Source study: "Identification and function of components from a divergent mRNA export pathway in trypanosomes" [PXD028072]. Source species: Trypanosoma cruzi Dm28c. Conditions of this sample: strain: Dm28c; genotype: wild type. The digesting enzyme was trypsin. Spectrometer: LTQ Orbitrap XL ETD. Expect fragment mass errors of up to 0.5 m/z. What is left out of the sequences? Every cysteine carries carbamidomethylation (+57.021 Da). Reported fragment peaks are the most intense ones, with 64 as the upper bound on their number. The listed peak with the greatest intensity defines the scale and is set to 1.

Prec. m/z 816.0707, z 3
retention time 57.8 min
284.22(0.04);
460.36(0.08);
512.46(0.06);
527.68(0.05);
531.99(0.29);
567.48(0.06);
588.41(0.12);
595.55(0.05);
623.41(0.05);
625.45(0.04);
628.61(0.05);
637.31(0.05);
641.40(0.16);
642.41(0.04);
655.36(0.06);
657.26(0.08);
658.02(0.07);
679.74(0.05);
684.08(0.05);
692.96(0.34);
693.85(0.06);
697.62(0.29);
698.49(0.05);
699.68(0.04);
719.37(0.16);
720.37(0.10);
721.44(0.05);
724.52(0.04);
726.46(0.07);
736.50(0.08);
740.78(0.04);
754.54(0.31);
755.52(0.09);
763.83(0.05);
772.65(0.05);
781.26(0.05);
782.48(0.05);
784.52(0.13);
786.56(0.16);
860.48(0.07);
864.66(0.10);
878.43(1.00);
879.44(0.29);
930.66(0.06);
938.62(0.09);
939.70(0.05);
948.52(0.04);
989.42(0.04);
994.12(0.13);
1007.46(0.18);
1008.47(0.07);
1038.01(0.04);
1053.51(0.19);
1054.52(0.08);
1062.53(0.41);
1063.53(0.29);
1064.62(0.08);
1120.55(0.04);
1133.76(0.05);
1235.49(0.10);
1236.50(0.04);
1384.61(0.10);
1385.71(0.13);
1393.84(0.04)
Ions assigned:
y4	460.36
y9++	531.99
y5	588.41
b11++	657.26
b12++	692.96
y12++	697.62
y6	719.37
y6 13C	720.37
y13++	754.54
a7	782.48
y20-H2O+++	786.56
b15++	864.66
b8	938.62
b8 13C	939.70
y8-NH3	948.52
b17++	994.12
b9	1053.51
b9 13C	1054.52
y9	1062.53
y9 13C	1063.53
b12	1384.61
y12	1393.84
Peptide candidates: {"AWRDPALQDPYAPFVMQSPTR": "good"}
Modified residues: none
Chemical formula: C111H164N30O31S
Bonds covered: 7 of 20
Organism: Trypanosoma cruzi
Order not shown by the fragments: A1-Q8, P10-Y11, P13-V15, S18-R21